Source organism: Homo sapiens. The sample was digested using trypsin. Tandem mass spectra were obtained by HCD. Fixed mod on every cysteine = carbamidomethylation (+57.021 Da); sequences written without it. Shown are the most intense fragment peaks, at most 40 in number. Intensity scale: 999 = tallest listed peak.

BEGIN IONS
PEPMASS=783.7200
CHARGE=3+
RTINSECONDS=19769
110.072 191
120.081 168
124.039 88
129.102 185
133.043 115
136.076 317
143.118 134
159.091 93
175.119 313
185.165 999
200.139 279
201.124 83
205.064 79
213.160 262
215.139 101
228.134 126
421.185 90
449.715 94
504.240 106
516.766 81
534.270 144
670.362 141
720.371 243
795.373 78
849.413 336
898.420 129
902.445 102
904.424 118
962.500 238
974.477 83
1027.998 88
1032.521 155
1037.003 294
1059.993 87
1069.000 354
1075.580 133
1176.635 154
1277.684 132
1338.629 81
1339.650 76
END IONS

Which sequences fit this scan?
LVGM(ox)ENTSSHTTLIESVLMDR [confident]

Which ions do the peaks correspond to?
- 185.165: a2
- 1069.000: y19^2
- 849.413: y7
- 175.119: y1
- 1037.003: y19-CH4SO^2
- 213.160: b2
- 720.371: y6
- 962.500: y8
- 110.072: immonium H
- 1176.635: y10
- 534.270: y4
- 1075.580: y9
- 1277.684: y11
- 902.445: y16^2
- 215.139: internal-TL
- 421.185: y3
- 1059.993: y19-H2O^2
- 205.064: internal-GM(ox)

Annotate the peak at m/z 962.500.
The m/z 962.500 peak is y8, meaning the last 8 residues (IESVLMDR), charge 1+.

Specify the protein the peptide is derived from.
Calicin (CCIN, Q13939), residues 240 to 260.

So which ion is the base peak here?
m/z 185.165 is a2: the first 2 residues (LV), charge 1+, minus CO.

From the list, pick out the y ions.
y1, y3, y4, y6, y7, y8, y9, y10, y11, y16 and y19.